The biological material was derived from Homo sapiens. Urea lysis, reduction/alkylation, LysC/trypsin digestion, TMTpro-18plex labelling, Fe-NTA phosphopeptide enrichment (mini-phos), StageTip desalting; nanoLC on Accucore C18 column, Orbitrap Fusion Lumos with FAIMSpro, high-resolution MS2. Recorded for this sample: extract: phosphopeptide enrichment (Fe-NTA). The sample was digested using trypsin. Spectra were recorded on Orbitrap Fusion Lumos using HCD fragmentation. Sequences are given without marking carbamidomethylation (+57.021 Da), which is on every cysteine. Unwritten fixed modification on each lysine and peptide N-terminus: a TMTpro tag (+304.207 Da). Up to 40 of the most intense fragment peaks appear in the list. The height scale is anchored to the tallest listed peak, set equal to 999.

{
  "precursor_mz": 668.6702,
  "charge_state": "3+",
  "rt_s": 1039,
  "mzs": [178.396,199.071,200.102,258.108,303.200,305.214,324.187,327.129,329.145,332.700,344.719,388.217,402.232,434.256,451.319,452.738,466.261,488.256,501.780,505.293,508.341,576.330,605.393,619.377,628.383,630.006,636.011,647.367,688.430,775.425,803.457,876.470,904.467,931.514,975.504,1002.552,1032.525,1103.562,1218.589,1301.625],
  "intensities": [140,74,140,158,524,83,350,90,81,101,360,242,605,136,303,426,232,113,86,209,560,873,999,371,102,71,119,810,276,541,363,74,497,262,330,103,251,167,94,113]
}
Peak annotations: 451.319 is y1 | 508.341 is y2 | 605.393 is y3 | 303.200 is y3^2 | 434.256 is b1 | 505.293 is b2 | 576.330 is b3 | 647.367 is b4 | 775.425 is b5 | 904.467 is b6 | 975.504 is b7 | 1032.525 is b8 | 1103.562 is b9 | 1218.589 is b10 | 688.430 is y4-98 | 344.719 is y4-98^2 | 803.457 is y5-98 | 402.232 is y5-98^2 | 931.514 is y7-98 | 466.261 is y7-98^2 | 1002.552 is y8-98 | 501.780 is y8-98^2 | 1301.625 is b11-98 | 876.470 is a6 | 636.011 is p-98^3 | 200.102 is int. AQ | 258.108 is int. QE | 329.145 is int. AQE | 305.214 is intact tag
Suggested sequence: EAAAQEAGADT(ph)PGK
Confidence in the match: almost certain, 99%
Could also be: none found
Molecular formula: C69[13C]14H137N18[15N]4O32P | Calculated monoisotopic mass: 2002.9858 Da | Precursor error: +1.5 ppm | Share of listed intensity explained: 82% | Bonds covered: 13 of 13 | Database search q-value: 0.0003 | Neutral mass: 2002.989 Da